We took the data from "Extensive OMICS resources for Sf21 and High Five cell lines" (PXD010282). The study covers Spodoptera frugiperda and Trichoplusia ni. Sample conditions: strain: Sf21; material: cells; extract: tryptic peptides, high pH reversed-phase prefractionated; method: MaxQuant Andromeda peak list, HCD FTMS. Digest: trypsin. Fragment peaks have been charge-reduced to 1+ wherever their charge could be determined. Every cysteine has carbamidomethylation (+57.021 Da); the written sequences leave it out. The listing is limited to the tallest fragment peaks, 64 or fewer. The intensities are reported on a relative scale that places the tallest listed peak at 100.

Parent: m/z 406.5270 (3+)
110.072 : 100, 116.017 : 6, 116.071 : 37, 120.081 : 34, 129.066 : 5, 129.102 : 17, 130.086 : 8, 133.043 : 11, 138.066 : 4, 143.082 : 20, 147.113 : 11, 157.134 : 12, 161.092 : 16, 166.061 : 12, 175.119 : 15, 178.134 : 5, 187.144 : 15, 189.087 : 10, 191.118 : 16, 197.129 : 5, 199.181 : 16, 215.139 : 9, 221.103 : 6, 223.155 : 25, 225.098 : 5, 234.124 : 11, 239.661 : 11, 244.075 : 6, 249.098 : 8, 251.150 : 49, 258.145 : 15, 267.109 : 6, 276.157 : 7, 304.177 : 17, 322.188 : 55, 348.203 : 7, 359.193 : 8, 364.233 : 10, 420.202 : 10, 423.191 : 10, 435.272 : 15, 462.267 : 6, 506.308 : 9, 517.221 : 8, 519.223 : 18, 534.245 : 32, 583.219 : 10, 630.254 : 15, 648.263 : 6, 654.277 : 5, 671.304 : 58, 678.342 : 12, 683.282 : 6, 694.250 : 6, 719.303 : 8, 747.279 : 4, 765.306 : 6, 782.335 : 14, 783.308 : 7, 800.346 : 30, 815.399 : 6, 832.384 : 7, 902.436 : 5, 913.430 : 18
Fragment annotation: 147.113: y1 | 276.157: y2 | 423.191: y3 | 583.219: y4 | 783.308: y6 | 517.221: y8^2 | 322.188: b3 | 435.272: b4 | 506.308: b5 | 129.102: y1-H2O | 130.086: y1-NH3 | 258.145: y2-H2O | 359.193: y3-CH4SO | 519.223: y4-CH4SO | 648.263: y5-CH4SO | 694.250: y5-H2O | 719.303: y6-CH4SO | 832.384: y7-CH4SO | 304.177: b3-H2O | 157.134: a2 | 364.233: LHI internal | 110.072: H immonium | 133.043: C(cam) immonium
Candidates, best first: {"ALHIAECM[Oxidation]EK": 0.99}
Modified residues: oxidation on M8
Elemental formula: C50H84N14O17S2
Mass error: +0.9 ppm
Matched intensity: 39%
Neutral mass: 1216.559 Da
Order taken from the database: A1-L2